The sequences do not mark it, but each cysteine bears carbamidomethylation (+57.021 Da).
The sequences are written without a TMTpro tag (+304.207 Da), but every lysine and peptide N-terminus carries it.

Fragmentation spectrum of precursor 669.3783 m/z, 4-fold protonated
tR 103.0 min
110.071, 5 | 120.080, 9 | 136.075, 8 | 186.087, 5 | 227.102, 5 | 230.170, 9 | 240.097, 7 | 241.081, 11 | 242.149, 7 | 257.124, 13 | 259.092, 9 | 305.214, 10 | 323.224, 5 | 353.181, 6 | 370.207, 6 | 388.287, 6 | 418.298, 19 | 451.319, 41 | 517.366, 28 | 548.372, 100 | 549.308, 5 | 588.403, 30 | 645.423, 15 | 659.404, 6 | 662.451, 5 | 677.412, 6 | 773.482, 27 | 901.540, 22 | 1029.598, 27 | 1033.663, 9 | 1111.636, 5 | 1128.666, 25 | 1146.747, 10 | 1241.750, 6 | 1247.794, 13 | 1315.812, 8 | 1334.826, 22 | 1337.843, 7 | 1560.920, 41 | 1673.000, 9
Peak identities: 451.319 [y1+], 548.372 [y2+], 677.412 [y3+], 418.298 [b1+], 517.366 [b2+], 588.403 [b3+], 645.423 [b4+], 773.482 [b5+], 901.540 [b6+], 1029.598 [b7+], 1128.666 [b8+], 1241.750 [b9+], 659.404 [y3-H2O+], 1111.636 [b8-NH3+], 186.087 [int(GQ)], 227.102 [int(EP)], 241.081 [int(EE-H2O)], 242.149 [int(LQ)], 257.124 [int(QQ)], 259.092 [int(EE)], 370.207 [int(LQQ)], 305.214 [tag ion]
Proposed peptide: LVAGQQQVLQQLEEEEPK
ID confidence: very strong
Not ruled out: -
Mods: only the fixed ones
Chemical formula: C105[13C]14H198N26[15N]4O38
Precursor mass error: +0.2 ppm
Explained intensity: 70%
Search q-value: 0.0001
From protein: 1-phosphatidylinositol 4,5-bisphosphate phosphodiesterase beta-3 (Plcb3, P51432)
Species: Mus musculus
Order taken from the database: Q10-E15

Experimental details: This one is from Mus musculus. Conditions of this sample: material: chondrocytes; extract: total protein (unenriched); fraction: 12. The proteins had been digested by trypsin. The mass spectrometer used for acquisition was Orbitrap Fusion Lumos.